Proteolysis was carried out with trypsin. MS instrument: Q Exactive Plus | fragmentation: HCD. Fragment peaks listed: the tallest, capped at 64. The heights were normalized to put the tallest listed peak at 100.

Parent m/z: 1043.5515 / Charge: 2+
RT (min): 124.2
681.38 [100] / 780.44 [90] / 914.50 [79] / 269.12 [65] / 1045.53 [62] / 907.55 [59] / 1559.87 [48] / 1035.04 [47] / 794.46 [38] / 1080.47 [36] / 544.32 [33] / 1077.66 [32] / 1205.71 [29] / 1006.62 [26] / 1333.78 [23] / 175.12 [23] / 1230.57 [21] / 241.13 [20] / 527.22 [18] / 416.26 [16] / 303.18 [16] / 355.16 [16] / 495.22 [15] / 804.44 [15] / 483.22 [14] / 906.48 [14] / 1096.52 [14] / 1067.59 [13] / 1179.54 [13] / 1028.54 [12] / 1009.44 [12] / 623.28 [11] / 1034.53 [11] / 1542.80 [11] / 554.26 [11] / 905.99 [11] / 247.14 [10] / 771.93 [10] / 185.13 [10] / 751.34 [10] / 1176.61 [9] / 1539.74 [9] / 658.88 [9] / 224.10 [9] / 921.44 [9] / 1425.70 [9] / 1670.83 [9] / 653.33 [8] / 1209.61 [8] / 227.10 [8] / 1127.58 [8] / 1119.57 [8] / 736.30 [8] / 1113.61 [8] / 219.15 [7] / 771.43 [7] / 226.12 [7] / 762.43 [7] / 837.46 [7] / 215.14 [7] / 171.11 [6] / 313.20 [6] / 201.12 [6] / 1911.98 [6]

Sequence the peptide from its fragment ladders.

Precursor: m/z 1043.5515; charge: 2+; neutral mass: 2085.088 Da.

Stepping through the y ions from the C-terminus, beginning from water plus a proton (19.018):
y1 175.12: +156.10 = R
y2 303.18: +128.06 = Q
y3 416.26: +113.08 = L/I
y4 544.32: +128.06 = Q
y5 681.38: +137.06 = H
y6 794.46: +113.08 = L/I
y7 907.55: +113.09 = L/I
y8 1006.62: +99.07 = V
y9 1077.66: +71.04 = A
y10 1205.71: +128.05 = Q
y11 1333.78: +128.07 = Q
y13 1559.87: +226.09 = possibly E + P (order not shown)
Last y -> MH+ (whole peptide): 526.23 = unidentified residues

The b ladder begins at 1.007 (a proton) and is read from the N-terminus:
b(n) 527.22: +526.21 = unidentified residues
b(n) 1009.44: +482.22 = unidentified residues
b(n) 1080.47: +71.03 = A
b(n) 1179.54: +99.07 = V
b(n) 1670.83: +491.29 = unidentified residues
b(n) 1911.98: +241.15 = possibly L/I + Q (order not shown)
From the final b ion to the full peptide (MH+, water subtracted): 156.11 = R

The steps fix {526.21}{226.09}QQAVLLHQLQR, where a mass stands for residues that they leave open. L stands for leucine or isoleucine, which have the same mass.

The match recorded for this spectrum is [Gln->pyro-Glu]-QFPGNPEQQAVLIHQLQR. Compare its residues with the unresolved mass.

- [Gln->pyro-Glu]-QFPGN: calculated 526.218, observed 526.21
- PE: calculated 226.095, observed 226.09
Total: 2085.076 Da calculated, 2085.088 Da from the precursor.

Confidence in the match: 0.99
What each peak is: y5 681.38; y13++ 780.44; y16++ 914.50; int(PGN) 269.12; y7 907.55; y13 1559.87; parent-NH3++ 1035.04; y6 794.46; b10 1080.47; y4 544.32; y9 1077.66; y10 1205.71; y8 1006.62; y11 1333.78; y1 175.12; b5 527.22; y3 416.26; y2 303.18; int(PEQ) 355.16; int(PGNPE) 495.22; int(PEQQ) 483.22; y16-NH3++ isotope 906.48; b11 1179.54; b9 1009.44; int(PGNPEQ) 623.28; int(PEQQA) 554.26; y16-NH3++ 905.99; y13-NH3++ 771.93; y11-NH3++ 658.88; b15 1670.83; int(PEQQAV) 653.33; int(PE) 227.10; b7-NH3 736.30; y13-H2O++ 771.43; y14++ 837.46; int(AV) 171.11; b17 1911.98